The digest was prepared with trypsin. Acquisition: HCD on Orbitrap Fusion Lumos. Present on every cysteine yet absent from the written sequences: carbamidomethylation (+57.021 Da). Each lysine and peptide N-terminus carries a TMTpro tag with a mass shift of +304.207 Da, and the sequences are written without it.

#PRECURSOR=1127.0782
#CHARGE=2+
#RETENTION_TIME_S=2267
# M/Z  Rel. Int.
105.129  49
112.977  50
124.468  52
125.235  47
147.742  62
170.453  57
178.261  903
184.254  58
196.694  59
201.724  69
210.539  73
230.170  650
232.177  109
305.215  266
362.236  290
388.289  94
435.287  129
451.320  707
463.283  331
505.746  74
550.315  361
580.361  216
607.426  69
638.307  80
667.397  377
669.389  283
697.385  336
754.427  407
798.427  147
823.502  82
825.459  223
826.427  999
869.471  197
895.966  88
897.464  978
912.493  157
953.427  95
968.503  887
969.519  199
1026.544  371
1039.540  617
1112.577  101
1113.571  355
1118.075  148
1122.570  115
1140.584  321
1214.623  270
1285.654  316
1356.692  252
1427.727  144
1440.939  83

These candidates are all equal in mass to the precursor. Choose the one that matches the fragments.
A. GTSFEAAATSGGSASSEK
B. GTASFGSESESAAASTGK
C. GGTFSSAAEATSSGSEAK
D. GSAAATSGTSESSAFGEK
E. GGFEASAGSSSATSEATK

(A)
Series b and y, matched ions: 22 for A, 3 for B, 3 for C, 3 for D and 2 for E.

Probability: 99%
Fragment annotation:
305.22 → cleaved tag
362.24 → b1
435.29 → a2
451.32 → y1
463.28 → b2
550.32 → b3
580.36 → y2
667.40 → y3
669.39 → a4
697.39 → b4
754.43 → y4
798.43 → a5
825.46 → y5
826.43 → b5
869.47 → a6
897.46 → b6
912.49 → y6
968.50 → b7
969.52 → y7
1026.54 → y8
1039.54 → b8
1113.57 → y9
1118.08 → p-H2O²⁺
1122.57 → b9-H2O
1140.58 → b9
1214.62 → y10
1285.65 → y11
1356.69 → y12
1427.73 → y13